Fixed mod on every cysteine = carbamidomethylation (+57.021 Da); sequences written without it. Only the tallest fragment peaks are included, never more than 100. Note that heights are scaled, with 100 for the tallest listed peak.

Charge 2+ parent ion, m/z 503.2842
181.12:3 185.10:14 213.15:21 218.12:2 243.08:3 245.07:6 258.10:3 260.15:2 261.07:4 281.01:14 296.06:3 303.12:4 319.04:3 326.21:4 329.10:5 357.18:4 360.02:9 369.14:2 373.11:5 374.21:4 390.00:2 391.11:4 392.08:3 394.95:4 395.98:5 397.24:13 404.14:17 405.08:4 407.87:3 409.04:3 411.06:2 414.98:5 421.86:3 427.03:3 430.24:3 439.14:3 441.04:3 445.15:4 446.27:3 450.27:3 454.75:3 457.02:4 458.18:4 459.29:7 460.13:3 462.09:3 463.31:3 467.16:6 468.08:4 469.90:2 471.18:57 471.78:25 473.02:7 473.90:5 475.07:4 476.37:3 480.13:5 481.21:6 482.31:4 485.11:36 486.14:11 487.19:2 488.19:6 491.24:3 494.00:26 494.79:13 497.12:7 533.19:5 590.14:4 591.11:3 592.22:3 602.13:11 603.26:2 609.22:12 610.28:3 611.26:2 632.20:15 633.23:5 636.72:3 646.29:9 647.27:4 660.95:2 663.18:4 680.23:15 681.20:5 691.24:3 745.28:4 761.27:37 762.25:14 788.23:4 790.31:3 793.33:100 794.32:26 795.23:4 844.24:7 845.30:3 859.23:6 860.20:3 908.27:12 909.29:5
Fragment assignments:
- y7, 793.33
- y7 isotope, 794.32
- b2, 213.15
- y6, 680.23
- a2, 185.10
- y3 or b4, 397.24
- y5 or b6, 609.22
- y6 isotope, 681.20
- b3, 326.21
Shortlist:
- IVIAPDSYK 0.99
Monoisotopic mass: 1004.5542 Da
Intensity explained: 26%
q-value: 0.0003
Protein's organism: Escherichia coli
Order not shown by the fragments: I1-V2, A4-K9

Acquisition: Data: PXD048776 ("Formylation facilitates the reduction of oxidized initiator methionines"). Sample organism: Escherichia coli. Sample details: method: C18 nanoLC, Orbitrap Fusion Lumos, positive mode, DDA CID. Digestion protease: trypsin. Peptides were fragmented with CID. The fragment scans are low resolution (about ±0.5 m/z).